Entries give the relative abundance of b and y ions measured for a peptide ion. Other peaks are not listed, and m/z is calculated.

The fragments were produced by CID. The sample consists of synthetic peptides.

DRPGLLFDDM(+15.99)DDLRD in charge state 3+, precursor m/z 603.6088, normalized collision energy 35
[185.10, 1] b(3)++
[270.15, 2] b(5)++
[272.14, 18] b(2)
[290.15, 25] y(2)
[317.15, 1] y(5)++
[326.69, 11] b(6)++
[369.19, 1] b(3)
[390.66, 16] y(6)++
[400.23, 61] b(7)++
[403.23, 27] y(3)
[426.21, 2] b(4)
[448.18, 38] y(7)++
[457.74, 18] b(8)++
[505.69, 53] y(8)++
[515.25, 20] b(9)++
[518.26, 21] y(4)
[539.29, 53] b(5)
[579.22, 46] y(9)++
[588.77, 39] b(10)++
[633.28, 43] y(5)
[635.77, 41] y(10)++
[646.28, 17] b(11)++
[652.38, 100] b(6)
[692.31, 2] y(11)++
[703.80, 20] b(12)++
[760.34, 64] b(13)++
[769.35, 74] y(13)++
[780.32, 22] y(6)
[799.45, 45] b(7)
[838.39, 59] b(14)++
[847.40, 1] y(14)++
[895.35, 23] y(7)
[914.47, 22] b(8)
[1010.37, 33] y(8)
[1029.50, 7] b(9)
[1157.44, 9] y(9)
[1270.53, 1] y(10)
[1406.59, 1] b(12)

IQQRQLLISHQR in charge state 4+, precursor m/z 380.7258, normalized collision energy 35
[147.42, 1] y(3)+++
[152.09, 1] y(2)++
[175.12, 1] y(1)
[214.12, 1] y(5)+++
[220.62, 2] y(3)++
[242.15, 8] b(2)
[251.82, 1] y(6)+++
[263.66, 5] b(4)++
[264.14, 5] y(4)++
[289.51, 1] y(7)+++
[303.18, 3] y(2)
[320.68, 5] y(5)++
[327.69, 7] b(5)++
[332.20, 1] y(8)+++
[370.21, 4] b(3)
[384.23, 1] b(6)++
[384.23, 1] y(9)+++
[406.58, 1] b(10)+++
[426.92, 100] y(10)+++
[433.76, 2] y(7)++
[440.24, 4] y(3)
[440.77, 4] b(7)++
[449.26, 1] b(11)+++
[469.60, 66] y(11)+++
[497.31, 1] b(8)++
[497.79, 1] y(8)++
[526.31, 2] b(4)
[527.27, 7] y(4)
[540.83, 1] b(9)++
[575.84, 1] y(9)++
[609.36, 1] b(10)++
[640.35, 4] y(5)
[654.37, 1] b(5)
[753.44, 1] y(6)
[767.45, 1] b(6)
[866.52, 1] y(7)
[880.54, 1] b(7)

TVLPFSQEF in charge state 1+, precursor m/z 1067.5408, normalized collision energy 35
[314.21, 1] b(3)
[411.26, 1] b(4)
[423.19, 1] y(3)
[510.22, 2] y(4)
[558.33, 2] b(5)
[645.36, 3] b(6)
[657.29, 1] y(5)
[754.34, 100] y(6)
[773.42, 7] b(7)
[867.42, 39] y(7)
[902.46, 15] b(8)
[966.49, 1] y(8)

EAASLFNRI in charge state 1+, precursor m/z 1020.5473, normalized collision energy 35
[288.20, 1] y(2)
[359.16, 3] b(4)
[402.25, 5] y(3)
[472.24, 4] b(5)
[549.31, 7] y(4)
[619.31, 5] b(6)
[662.40, 8] y(5)
[733.35, 2] b(7)
[749.43, 7] y(6)
[820.47, 5] y(7)
[889.45, 93] b(8)
[891.50, 100] y(8)

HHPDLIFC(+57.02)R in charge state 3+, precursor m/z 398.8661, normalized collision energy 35
[138.07, 1] b(2)++
[168.08, 1] y(2)++
[175.12, 2] y(1)
[241.61, 15] y(3)++
[244.11, 12] b(4)++
[275.13, 13] b(2)
[298.15, 17] y(4)++
[300.65, 24] b(5)++
[335.15, 14] y(2)
[354.70, 3] y(5)++
[357.19, 21] b(6)++
[412.21, 1] y(6)++
[430.72, 2] b(7)++
[460.74, 29] y(7)++
[482.22, 100] y(3)
[487.20, 10] b(4)
[510.74, 1] b(8)++
[529.27, 5] y(8)++
[595.30, 16] y(4)
[600.29, 51] b(5)
[708.39, 3] y(5)
[713.37, 7] b(6)
[823.41, 1] y(6)
[860.44, 1] b(7)

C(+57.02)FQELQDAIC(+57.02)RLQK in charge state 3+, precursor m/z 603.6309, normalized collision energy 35
[275.17, 1] y(2)
[308.11, 7] b(2)
[352.70, 3] y(5)++
[388.26, 4] y(3)
[409.24, 1] y(6)++
[436.16, 5] b(3)
[444.76, 11] y(7)++
[502.27, 7] y(8)++
[544.36, 3] y(4)
[565.21, 5] b(4)
[566.30, 13] y(9)++
[622.84, 19] y(10)++
[678.29, 9] b(5)
[687.36, 39] y(11)++
[704.39, 4] y(5)
[711.32, 3] b(11)++
[751.39, 100] y(12)++
[767.86, 1] b(12)++
[806.35, 1] b(6)
[817.47, 6] y(6)
[824.93, 11] y(13)++
[831.89, 2] b(13)++
[888.51, 3] y(7)
[921.38, 1] b(7)
[992.41, 1] b(8)
[1003.54, 1] y(8)
[1105.50, 1] b(9)
[1131.59, 1] y(9)
[1265.53, 1] b(10)
[1373.72, 1] y(11)
[1421.63, 1] b(11)

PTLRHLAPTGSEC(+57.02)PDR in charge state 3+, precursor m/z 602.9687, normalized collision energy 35
[175.12, 1] y(1)
[199.11, 2] b(2)
[274.12, 1] y(4)++
[290.15, 1] y(2)
[303.18, 1] b(5)++
[312.19, 1] b(3)
[338.64, 1] y(5)++
[359.72, 9] b(6)++
[382.16, 2] y(6)++
[387.20, 4] y(3)
[395.24, 56] b(7)++
[443.77, 4] b(8)++
[461.19, 2] y(8)++
[468.29, 2] b(4)
[494.29, 8] b(9)++
[509.72, 100] y(9)++
[522.80, 3] b(10)++
[545.24, 11] y(10)++
[547.23, 9] y(4)
[566.32, 4] b(11)++
[605.35, 1] b(5)
[630.84, 4] b(12)++
[670.31, 2] y(12)++
[676.27, 6] y(5)
[710.85, 4] b(13)++
[718.44, 9] b(6)
[748.36, 2] y(13)++
[759.38, 1] b(14)++
[763.30, 6] y(6)
[789.47, 86] b(7)
[804.90, 8] y(14)++
[816.89, 11] b(15)++
[820.33, 14] y(7)
[855.42, 7] y(15)++
[886.53, 1] b(8)
[921.37, 7] y(8)
[987.57, 1] b(9)
[1018.43, 27] y(9)
[1044.59, 1] b(10)
[1089.46, 3] y(10)
[1131.63, 1] b(11)
[1202.55, 1] y(11)
[1260.67, 1] b(12)
[1420.70, 1] b(13)

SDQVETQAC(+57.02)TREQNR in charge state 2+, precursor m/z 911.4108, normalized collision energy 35
[289.16, 1] y(2)
[331.12, 1] b(3)
[417.22, 5] y(3)
[430.19, 2] b(4)
[482.22, 1] y(7)++
[517.74, 1] y(8)++
[546.26, 3] y(4)
[559.24, 1] b(5)
[581.77, 2] y(9)++
[632.30, 21] y(10)++
[660.28, 1] b(6)
[696.82, 1] y(11)++
[702.36, 1] y(5)
[746.35, 4] y(12)++
[767.33, 1] b(13)++
[788.34, 3] b(7)
[803.41, 1] y(6)
[810.38, 100] y(13)++
[824.35, 1] b(14)++
[859.38, 3] b(8)
[963.44, 1] y(7)
[1019.41, 1] b(9)
[1034.48, 1] y(8)
[1120.46, 1] b(10)
[1162.54, 1] y(9)
[1263.59, 1] y(10)
[1276.56, 3] b(11)
[1392.63, 1] y(11)
[1405.60, 5] b(12)
[1491.70, 1] y(12)
[1533.66, 1] b(13)
[1619.76, 1] y(13)
[1647.70, 3] b(14)

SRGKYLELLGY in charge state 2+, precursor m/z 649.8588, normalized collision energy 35
[182.08, 1] y(1)
[239.10, 6] y(2)
[244.14, 3] b(2)
[296.66, 1] b(5)++
[301.16, 1] b(3)
[352.19, 7] y(3)
[353.21, 7] b(6)++
[417.73, 9] b(7)++
[429.26, 11] b(4)
[465.27, 15] y(4)
[474.27, 31] b(8)++
[499.78, 2] y(8)++
[528.29, 2] y(9)++
[530.81, 100] b(9)++
[559.32, 27] b(10)++
[592.32, 9] b(5)
[594.31, 4] y(5)
[606.34, 1] y(10)++
[705.40, 22] b(6)
[707.40, 1] y(6)
[834.45, 27] b(7)
[870.46, 1] y(7)
[947.53, 35] b(8)
[998.56, 1] y(8)
[1055.58, 3] y(9)
[1060.61, 5] b(9)
[1117.64, 2] b(10)

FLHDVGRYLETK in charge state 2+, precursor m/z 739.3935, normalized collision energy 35
[248.16, 14] y(2)
[261.16, 1] b(2)
[335.17, 1] b(6)++
[377.20, 3] y(3)
[398.22, 11] b(3)
[405.23, 1] y(6)++
[413.22, 1] b(7)++
[483.27, 2] y(8)++
[490.29, 5] y(4)
[513.25, 27] b(4)
[551.30, 13] b(9)++
[609.32, 100] y(10)++
[612.31, 17] b(5)
[615.82, 22] b(10)++
[653.35, 7] y(5)
[665.86, 7] y(11)++
[666.34, 41] b(11)++
[669.34, 5] b(6)
[809.45, 4] y(6)
[825.44, 6] b(7)
[866.47, 20] y(7)
[965.54, 40] y(8)
[988.50, 9] b(8)
[1080.57, 22] y(9)
[1101.58, 14] b(9)
[1217.63, 7] y(10)
[1230.63, 47] b(10)
[1330.71, 1] y(11)
[1331.67, 6] b(11)

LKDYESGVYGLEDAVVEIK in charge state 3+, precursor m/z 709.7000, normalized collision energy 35
[242.19, 4] b(2)
[260.20, 21] y(2)
[294.19, 1] y(5)++
[325.16, 1] b(5)++
[357.21, 1] b(3)
[387.22, 1] y(7)++
[389.24, 32] y(3)
[397.19, 5] b(7)++
[446.72, 7] b(8)++
[488.31, 52] y(4)
[508.29, 11] y(9)++
[520.28, 4] b(4)
[528.26, 12] b(9)++
[556.77, 8] b(10)++
[587.38, 42] y(5)
[613.31, 38] b(11)++
[618.33, 52] y(11)++
[649.32, 13] b(5)
[658.41, 27] y(6)
[667.86, 9] y(12)++
[677.83, 49] b(12)++
[696.37, 5] y(13)++
[735.34, 28] b(13)++
[736.35, 11] b(6)
[739.89, 11] y(14)++
[770.86, 20] b(14)++
[773.44, 84] y(7)
[793.37, 6] b(7)
[804.41, 3] y(15)++
[820.40, 37] b(15)++
[869.93, 38] b(16)++
[885.94, 7] y(16)++
[892.44, 48] b(8)
[902.48, 100] y(8)
[934.45, 42] b(17)++
[943.46, 31] y(17)++
[990.99, 37] b(18)++
[1007.50, 2] y(18)++
[1015.57, 11] y(9)
[1055.50, 21] b(9)
[1072.59, 31] y(10)
[1112.53, 14] b(10)
[1225.61, 8] b(11)
[1235.65, 11] y(11)
[1334.72, 1] y(12)
[1354.65, 1] b(12)
[1469.68, 1] b(13)
[1478.77, 1] y(14)
[1540.72, 1] b(14)